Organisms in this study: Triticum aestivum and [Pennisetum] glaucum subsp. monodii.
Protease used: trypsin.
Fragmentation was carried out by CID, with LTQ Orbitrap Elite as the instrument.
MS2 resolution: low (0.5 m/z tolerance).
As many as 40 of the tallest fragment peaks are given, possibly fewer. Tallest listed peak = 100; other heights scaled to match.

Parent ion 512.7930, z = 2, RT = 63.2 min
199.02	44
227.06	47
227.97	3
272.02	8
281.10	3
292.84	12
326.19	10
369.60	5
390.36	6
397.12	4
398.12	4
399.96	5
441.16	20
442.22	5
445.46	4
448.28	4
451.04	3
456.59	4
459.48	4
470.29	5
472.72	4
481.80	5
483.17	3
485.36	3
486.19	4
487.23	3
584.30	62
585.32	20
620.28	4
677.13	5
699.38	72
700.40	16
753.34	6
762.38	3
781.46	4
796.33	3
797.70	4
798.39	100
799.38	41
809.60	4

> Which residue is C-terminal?
Residue: arginine (R).

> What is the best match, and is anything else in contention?
LLVDPNTPR, probability 99%

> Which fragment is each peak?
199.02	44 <a2>
227.06	47 <b2>
227.97	3 <?>
272.02	8 <y2>
281.10	3 <?>
292.84	12 <y5^2+>
326.19	10 <b3>
369.60	5 <?>
390.36	6 <?>
397.12	4 <?>
398.12	4 <?>
399.96	5 <?>
441.16	20 <b4>
442.22	5 <b4 M+1>
445.46	4 <?>
448.28	4 <?>
451.04	3 <?>
456.59	4 <?>
459.48	4 <?>
470.29	5 <?>
472.72	4 <?>
481.80	5 <?>
483.17	3 <?>
485.36	3 <?>
486.19	4 <?>
487.23	3 <?>
584.30	62 <y5>
585.32	20 <y5 M+1>
620.28	4 <?>
677.13	5 <?>
699.38	72 <y6>
700.40	16 <y6 M+1>
753.34	6 <b7>
762.38	3 <?>
781.46	4 <?>
796.33	3 <?>
797.70	4 <?>
798.39	100 <y7>
799.38	41 <y7 M+1>
809.60	4 <?>

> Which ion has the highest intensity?
For m/z 798.39, the assignment is y7: the last 7 residues (VDPNTPR), charge 1+.